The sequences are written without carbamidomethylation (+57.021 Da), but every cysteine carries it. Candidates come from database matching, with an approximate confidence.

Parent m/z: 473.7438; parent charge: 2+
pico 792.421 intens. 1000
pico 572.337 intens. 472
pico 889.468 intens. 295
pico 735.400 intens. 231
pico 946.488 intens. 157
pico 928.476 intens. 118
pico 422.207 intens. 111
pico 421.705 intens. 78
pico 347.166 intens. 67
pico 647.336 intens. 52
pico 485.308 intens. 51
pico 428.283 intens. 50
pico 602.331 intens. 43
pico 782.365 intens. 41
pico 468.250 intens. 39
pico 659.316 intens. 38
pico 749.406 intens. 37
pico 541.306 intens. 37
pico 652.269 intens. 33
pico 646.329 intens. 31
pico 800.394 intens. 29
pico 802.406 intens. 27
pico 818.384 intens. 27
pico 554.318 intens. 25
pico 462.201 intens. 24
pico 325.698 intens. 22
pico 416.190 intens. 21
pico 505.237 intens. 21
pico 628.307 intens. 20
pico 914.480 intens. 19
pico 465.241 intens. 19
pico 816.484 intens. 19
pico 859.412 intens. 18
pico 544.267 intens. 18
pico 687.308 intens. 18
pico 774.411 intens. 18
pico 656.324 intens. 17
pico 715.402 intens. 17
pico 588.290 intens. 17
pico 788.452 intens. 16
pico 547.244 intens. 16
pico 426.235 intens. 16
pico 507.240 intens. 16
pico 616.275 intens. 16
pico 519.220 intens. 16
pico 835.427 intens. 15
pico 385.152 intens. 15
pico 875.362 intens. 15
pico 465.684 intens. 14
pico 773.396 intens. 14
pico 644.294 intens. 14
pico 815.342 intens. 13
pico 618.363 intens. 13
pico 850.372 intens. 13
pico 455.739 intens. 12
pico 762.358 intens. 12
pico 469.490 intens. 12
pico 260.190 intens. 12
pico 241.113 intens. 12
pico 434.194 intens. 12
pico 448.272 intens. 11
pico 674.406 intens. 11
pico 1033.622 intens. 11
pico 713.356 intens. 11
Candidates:
  GPGYSGPALK (confidence 90%)
Modified residues: none
Molecular formula: C43H67N11O13
Calculated monoisotopic mass: 945.4920 Da
Intensity explained: 61%
Bond coverage: 9 of 9
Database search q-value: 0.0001
Protein match: FAD-binding PCMH-type domain-containing protein (PDIGIT_LOCUS177, A0A9W4U3T6)
Neutral mass: 945.473 Da
Matched peaks: 428.283: y4, 462.201: b5, 465.241: parent-NH3^2, 485.308: y5, 519.220: b6, 572.337: y6, 616.275: b7, 659.316: a8, 687.308: b8, 735.400: y7, 774.411: y8-H2O, 792.421: y8, 800.394: b9, 889.468: y9

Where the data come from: organism=Periconia digitata. Experimental condition: strain: Y3 (CNCM I-4278); material: mycelium. Digestion of the proteins employed trypsin. The instrument was timsTOF Pro.